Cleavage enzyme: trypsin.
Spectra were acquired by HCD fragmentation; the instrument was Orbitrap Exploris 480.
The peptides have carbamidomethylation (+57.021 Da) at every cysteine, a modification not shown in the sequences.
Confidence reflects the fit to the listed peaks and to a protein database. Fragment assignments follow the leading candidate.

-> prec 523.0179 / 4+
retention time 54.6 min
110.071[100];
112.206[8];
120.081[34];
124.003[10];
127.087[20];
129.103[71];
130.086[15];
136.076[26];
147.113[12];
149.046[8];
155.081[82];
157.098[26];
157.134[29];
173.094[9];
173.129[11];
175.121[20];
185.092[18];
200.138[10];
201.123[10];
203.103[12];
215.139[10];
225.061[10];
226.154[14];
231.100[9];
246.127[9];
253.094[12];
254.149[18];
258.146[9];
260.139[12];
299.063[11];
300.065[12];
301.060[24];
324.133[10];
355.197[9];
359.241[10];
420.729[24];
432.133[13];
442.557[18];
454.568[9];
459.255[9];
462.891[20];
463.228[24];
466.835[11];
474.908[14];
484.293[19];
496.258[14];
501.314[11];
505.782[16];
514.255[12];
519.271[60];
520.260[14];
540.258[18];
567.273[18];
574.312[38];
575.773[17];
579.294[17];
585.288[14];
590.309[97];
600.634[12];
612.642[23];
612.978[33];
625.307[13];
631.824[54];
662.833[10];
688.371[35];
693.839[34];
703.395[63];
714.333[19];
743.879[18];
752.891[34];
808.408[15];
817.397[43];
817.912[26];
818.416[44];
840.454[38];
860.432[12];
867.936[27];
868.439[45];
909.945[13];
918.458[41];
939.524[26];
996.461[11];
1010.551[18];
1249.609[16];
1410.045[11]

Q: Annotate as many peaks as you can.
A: 175.121 [y1], 359.241 [y3], 519.271 [y4], 260.139 [y4(2+)], 590.309 [y5], 703.395 [y6], 840.454 [y7], 420.729 [y7(2+)], 939.524 [y8], 1010.551 [y9], 505.782 [y9(2+)], 574.312 [y10(2+)], 631.824 [y11(2+)], 688.371 [y12(2+)], 752.891 [y13(2+)], 867.936 [y15(2+)], 918.458 [y16(2+)], 612.642 [y16(3+)], 155.081 [b2], 254.149 [b3], 355.197 [b4], 585.288 [b6], 714.333 [b7], 540.258 [b10(2+)], 575.773 [b11(2+)], 1249.609 [b12], 625.307 [b12(2+)], 693.839 [b13(2+)], 462.891 [b13(3+)], 743.879 [y13-H2O(2+)], 808.408 [y14-H2O(2+)], 909.945 [y16-NH3(2+)], 567.273 [b6-H2O], 127.087 [a2], 226.154 [a3], 129.103 [int GV-CO], 157.098 [int GV], 173.129 [int VT-CO], 185.092 [int TT-H2O], 201.123 [int VT], 203.103 [int TT], 231.100 [int TE], 253.094 [int DH], 258.146 [int GVT], 324.133 [int DHA], 110.071 [immonium H], 463.228 [b13(3+) M+1], 612.978 [y16(3+) M+1], 868.439 [y15(2+) M+1]

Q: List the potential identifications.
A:
1. PGVTTEEIDHAVHLACIAR: very high

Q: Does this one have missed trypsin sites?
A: No.